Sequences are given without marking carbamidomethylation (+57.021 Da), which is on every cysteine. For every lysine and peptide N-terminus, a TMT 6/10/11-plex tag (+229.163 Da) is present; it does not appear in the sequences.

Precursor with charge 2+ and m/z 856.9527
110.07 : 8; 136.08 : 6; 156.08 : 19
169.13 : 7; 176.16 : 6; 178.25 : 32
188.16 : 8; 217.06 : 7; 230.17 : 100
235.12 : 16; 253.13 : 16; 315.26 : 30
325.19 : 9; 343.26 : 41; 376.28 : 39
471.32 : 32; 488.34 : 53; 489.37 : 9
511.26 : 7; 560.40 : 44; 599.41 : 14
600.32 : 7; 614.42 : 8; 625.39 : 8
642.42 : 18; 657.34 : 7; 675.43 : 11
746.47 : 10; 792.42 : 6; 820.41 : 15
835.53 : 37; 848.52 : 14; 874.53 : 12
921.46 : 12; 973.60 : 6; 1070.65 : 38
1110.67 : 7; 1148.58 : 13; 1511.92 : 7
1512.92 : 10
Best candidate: SAPDGYTIGGVNVPH
Probability correct: 90%
Monoisotopic mass: 1711.8732 Da; Share of listed intensity explained: 30%; Bond coverage: 7 of 14; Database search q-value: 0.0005; Species: Desulfitobacterium hafniense; Neutral mass: 1711.891 Da; Termini: one end was not made by the enzyme; Order taken from the database: S1-D4, I8-G10, V11-V13
Peak identities: 110.07 (immonium H), 136.08 (immonium Y), 156.08 (y1), 230.17 (intact tag), 235.12 (y2-18), 253.13 (y2), 600.32 (b4), 657.34 (b5), 792.42 (a6), 820.41 (b6), 921.46 (b7), 1148.58 (b10)

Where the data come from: The sample comes from Desulfitobacterium hafniense DCB-2. Conditions of this sample: strain: DCB-2; material: cells; extract: OFF-Gel peptide fraction; fraction: 05. The digestion used trypsin. Mass spectrometer Orbitrap Fusion Lumos, fragmentation HCD.